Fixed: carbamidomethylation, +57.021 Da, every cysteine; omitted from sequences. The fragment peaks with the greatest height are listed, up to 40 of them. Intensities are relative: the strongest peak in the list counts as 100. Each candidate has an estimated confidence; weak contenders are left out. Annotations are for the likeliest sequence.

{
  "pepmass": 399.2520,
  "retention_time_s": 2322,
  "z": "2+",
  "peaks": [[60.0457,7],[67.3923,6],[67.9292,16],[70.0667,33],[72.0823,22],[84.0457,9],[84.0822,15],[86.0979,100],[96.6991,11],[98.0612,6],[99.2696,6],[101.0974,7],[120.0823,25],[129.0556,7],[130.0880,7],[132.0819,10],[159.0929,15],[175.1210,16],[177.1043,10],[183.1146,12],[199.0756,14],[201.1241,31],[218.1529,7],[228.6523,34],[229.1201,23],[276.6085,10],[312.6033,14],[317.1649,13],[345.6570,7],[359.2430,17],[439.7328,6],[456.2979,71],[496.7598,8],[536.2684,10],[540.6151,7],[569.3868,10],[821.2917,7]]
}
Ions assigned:
175.1210: y1 +R
359.2430: y3 +AI
456.2979: y4 +P
228.6523: y4^2
569.3868: y5 +L
229.1201: b2 +EV
201.1241: a2
70.0667: immonium P
72.0823: immonium V
84.0457: immonium E-H2O
86.0979: immonium L/I
Peptide matches: {"EVLPAIR": "95%"}
PTMs: none; Elemental formula: C36H64N10O10; Calculated mass: 796.4807 Da; Bonds covered: 4 of 6; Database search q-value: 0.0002; Source protein: Sulfhydryl oxidase 1 (QSOX1, O00391); Location: 434-440; Species: Homo sapiens

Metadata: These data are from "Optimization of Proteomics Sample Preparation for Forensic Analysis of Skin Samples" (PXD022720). The specimen is from Homo sapiens. The study optimizes protein extraction and tryptic digestion of pooled human epidermal skin for forensic proteomics. Conditions compare surfactants (RapiGest vs ProteaseMAX, at two concentrations), digestion time (3 vs 16 hours) and digestion temperature (37 vs 50 °C). Sample conditions: material: epidermal skin (pooled from donors); extract: ProteaseMAX surfactant; time: 16 h trypsin digestion; digestion temperature: 37 °C. The proteins had been digested by trypsin. Instrument for these spectra: Q Exactive.